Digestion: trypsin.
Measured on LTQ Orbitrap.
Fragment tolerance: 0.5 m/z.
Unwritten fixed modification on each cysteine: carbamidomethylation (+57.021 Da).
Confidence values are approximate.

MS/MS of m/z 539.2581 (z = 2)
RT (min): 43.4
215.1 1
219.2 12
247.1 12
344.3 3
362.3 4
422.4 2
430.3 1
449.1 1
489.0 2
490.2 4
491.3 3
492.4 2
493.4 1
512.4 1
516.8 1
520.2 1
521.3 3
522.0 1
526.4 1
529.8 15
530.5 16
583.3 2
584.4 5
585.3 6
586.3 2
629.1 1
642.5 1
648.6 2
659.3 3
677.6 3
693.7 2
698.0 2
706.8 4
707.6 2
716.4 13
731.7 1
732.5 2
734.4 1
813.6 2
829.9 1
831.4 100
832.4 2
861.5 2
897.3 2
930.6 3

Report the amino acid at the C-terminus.
Arginine (R)

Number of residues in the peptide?
It has 8 residues.

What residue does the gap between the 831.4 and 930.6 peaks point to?
The match is valine (V): gap 99.2, residue mass 99.1.

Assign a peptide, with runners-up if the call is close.
- FVDGEWYR(+6) - 0.99

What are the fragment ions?
a2 at 219.2, b2 at 247.1, b3 at 362.3, y4 at 659.3, y5 at 716.4, y6 at 831.4, y6 iso1 at 832.4, y7 at 930.6

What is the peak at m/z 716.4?
Peak at m/z 716.4, assigned y5: the last 5 residues (GEWYR), charge 1+.

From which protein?
Staphylococcal nuclease domain-containing protein 1 (Snd1, Q78PY7), residues 740 to 747.